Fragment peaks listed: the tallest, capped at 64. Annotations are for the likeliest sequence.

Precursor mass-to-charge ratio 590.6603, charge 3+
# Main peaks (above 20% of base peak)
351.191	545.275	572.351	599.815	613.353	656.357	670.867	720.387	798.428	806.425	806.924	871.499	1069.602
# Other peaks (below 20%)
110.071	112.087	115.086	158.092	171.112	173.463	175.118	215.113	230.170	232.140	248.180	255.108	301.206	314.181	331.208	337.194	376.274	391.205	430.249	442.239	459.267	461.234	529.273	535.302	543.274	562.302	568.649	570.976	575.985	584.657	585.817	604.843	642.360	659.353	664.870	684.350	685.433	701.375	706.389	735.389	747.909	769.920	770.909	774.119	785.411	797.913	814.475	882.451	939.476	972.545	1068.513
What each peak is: 720.387: b11(2+) | 1069.602: y10 | 656.357: b10(2+) | 613.353: y11(2+) | 351.191: b4(2+) | 670.867: y12(2+) | 545.275: b3 | 599.815: b9(2+) | 572.351: y5 | 871.499: y8 | 798.428: b5 | 684.350: b4-NH3 | 175.118: y1 | 685.433: y6 | 543.274: b8(2+) | 584.657: precursor-H2O(3+) | 430.249: b2 | 230.170: tag ion | 459.267: y4 | 972.545: y9 | 769.920: b12(2+) | 1068.513: b8-NH3 | 215.113: y2-NH3 | 158.092: y1-NH3 | 814.475: y7 | 331.208: y3 | 232.140: y2 | 112.087: immonium R-NH3 | 735.389: y13(2+) | 535.302: y10(2+) | 301.206: b1 | 882.451: b6-NH3 | 939.476: b7-NH3 | 314.181: y3-NH3 | 442.239: y4-NH3 | 391.205: b5-NH3(2+) | 604.843: y11-NH3(2+) | 701.375: b4
Rank 1: [TMT6plex]-AEDRPTGEILQVGR - near certain
PTMs: a TMT 6/10/11-plex tag on the N-terminus
Precursor error: -2.5 ppm
Explained intensity: 67%
Backbone bonds with an ion: 13 of 13
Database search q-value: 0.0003
Protein match: Uncharacterized protein (CTHT_0060070, G0SEX8)
Location: 322-335
Protein's organism: Chaetomium thermophilum
Precursor neutral mass: 1768.959 Da

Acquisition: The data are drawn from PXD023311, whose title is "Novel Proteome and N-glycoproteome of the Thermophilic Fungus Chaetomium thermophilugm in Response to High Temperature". The sample was sourced from Thermochaetoides thermophila. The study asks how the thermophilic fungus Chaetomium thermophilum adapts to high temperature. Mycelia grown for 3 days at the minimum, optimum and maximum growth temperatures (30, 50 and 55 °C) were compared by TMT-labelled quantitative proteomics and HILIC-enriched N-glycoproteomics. The sample: strain: CGMCC 3.17990; material: mycelium; medium: CCM medium; time: 3 days growth; temperature: 30, 50 and 55 °C mixed in one TMT set; fraction: 11. Proteins were proteolysed with trypsin. The peptide ions were fragmented by HCD; the mass spectrometer was Q Exactive Plus.